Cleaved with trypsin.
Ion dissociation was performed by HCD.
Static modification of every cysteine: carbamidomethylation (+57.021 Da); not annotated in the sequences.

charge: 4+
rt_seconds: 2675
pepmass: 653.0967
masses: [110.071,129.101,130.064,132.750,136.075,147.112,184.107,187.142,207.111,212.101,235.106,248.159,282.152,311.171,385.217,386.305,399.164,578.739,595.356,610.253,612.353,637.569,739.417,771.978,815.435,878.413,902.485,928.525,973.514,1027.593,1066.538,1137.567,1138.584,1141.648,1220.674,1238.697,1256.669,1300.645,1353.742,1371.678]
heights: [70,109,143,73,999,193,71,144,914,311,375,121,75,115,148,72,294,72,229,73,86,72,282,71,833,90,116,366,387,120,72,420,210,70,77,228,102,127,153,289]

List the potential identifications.
AYAQIRVGNPWDPNVLYGPLHTK (prob. 99%)

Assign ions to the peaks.
147.112 (y(1)) | 248.159 (y(2)) | 385.217 (y(3)) | 595.356 (y(5)) | 815.435 (y(7)) | 928.525 (y(8)) | 1027.593 (y(9)) | 1141.648 (y(10)) | 1238.697 (y(11)) | 1353.742 (y(12)) | 235.106 (b(2)) | 973.514 (b(9)) | 1256.669 (b(11)) | 1371.678 (b(12)) | 129.101 (y(1)-H2O) | 184.107 (y(3)-H2O++) | 1220.674 (y(11)-H2O) | 207.111 (a(2)) | 212.101 (int(NP)) | 311.171 (int(PNV)) | 399.164 (int(PWD)) | 110.071 (Imm-H) | 136.075 (Imm-Y)

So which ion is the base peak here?
m/z 136.075: Imm-Y, the immonium ion of tyrosine.

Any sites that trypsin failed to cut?
Count: 1. Location: after R6.

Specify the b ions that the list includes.
b2, b9, b11 and b12.